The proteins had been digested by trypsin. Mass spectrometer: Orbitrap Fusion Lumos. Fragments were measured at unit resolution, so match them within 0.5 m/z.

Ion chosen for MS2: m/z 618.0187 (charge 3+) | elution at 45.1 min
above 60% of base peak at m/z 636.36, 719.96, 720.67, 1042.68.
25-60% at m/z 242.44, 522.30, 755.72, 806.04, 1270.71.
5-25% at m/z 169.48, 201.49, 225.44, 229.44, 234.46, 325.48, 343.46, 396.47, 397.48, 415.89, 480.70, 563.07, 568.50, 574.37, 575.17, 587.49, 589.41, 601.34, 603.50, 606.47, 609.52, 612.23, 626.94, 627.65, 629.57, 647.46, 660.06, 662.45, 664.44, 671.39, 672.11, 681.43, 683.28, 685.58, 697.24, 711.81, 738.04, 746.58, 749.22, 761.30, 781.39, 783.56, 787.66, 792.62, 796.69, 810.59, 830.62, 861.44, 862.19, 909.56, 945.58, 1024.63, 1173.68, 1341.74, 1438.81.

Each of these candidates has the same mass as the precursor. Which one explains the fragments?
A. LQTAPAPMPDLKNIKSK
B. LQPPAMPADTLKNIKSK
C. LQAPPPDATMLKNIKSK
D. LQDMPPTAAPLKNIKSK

Select A (LQTAPAPMPDLKNIKSK). Totals of matched b and y ions: 19 for A, 6 for B, 6 for C and 8 for D.

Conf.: confident, 99%
Interpreted peaks: b(2) = 242.44 | b(3) = 343.46 | y(7)^2 = 415.89 | y(13)^3 = 480.70 | y(9)^2 = 522.30 | b(11)^2 = 568.50 | y(10)^2 = 587.49 | y(5) = 589.41 | prec-18^3 = 612.23 | y(11)-18^2 = 626.94 | y(12)^2 = 671.39 | y(13)^2 = 719.96 | y(14)^2 = 755.72 | y(15)^2 = 806.04 | y(7) = 830.62 | y(8) = 945.58 | y(9)-18 = 1024.63 | y(9) = 1042.68 | y(10) = 1173.68 | y(11) = 1270.71 | y(12) = 1341.74 | y(13) = 1438.81